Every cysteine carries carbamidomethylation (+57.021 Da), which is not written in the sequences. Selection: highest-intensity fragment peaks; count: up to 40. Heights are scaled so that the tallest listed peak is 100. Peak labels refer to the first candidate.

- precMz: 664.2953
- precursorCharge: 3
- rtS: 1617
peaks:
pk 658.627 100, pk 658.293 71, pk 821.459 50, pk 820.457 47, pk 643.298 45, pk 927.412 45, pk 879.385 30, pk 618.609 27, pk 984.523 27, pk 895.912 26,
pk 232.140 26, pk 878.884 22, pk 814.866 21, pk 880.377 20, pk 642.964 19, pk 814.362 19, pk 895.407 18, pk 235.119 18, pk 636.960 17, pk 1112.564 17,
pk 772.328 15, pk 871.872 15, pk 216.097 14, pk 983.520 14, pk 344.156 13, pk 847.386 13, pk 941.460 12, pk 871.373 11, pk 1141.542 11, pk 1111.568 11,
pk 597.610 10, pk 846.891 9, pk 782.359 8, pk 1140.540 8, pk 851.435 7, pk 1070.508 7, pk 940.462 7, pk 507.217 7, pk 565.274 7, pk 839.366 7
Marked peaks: 232.140: y2 +GR | 814.362: y13^2 | 878.884: y14^2 +E | 927.412: y15^2 +P | 618.609: y15^3 | 235.119: b2 +HP | 880.377: b14^2 | 782.359: y13-CH4SO^2 | 846.891: y14-CH4SO^2 | 895.407: y15-CH4SO^2 | 871.373: b14-H2O^2 | 642.964: prec-CH4SO^3 | 658.293: prec-H2O^3 | 658.627: prec-NH3^3 | 814.866: y13^2 13C | 847.386: y14-CH4SO^2 13C | 871.872: b14-H2O^2 13C | 879.385: y14^2 13C | 895.912: y15-CH4SO^2 13C
Call: HPEWEAYRADM(ox)ELDGR, 90%
Calculated monoisotopic mass: 1989.8639 Da; Mass error: +0.1 ppm; Backbone bonds with an ion: 4 of 15; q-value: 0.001; Protein match: Succinate--CoA ligase [ADP-forming] subunit beta (sucC, A0A0D8FTE7); Protein positions: 218-233; Taxon: Ferrimicrobium acidiphilum
Further peaks fit a co-eluting peptide: TNQYPYSIAAAK (2+, m/z 663.84): 216.097: b2 | 344.156: b3 | 507.217: b4 | 820.457: y8 | 983.520: y9

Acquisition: The material is from Ferrimicrobium acidiphilum DSM 19497. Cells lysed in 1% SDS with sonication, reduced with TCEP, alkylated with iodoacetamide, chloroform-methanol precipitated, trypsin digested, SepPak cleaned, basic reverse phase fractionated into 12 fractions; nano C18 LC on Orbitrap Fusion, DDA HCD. Digested with trypsin. The spectra come from Orbitrap Fusion, and fragmentation was by HCD.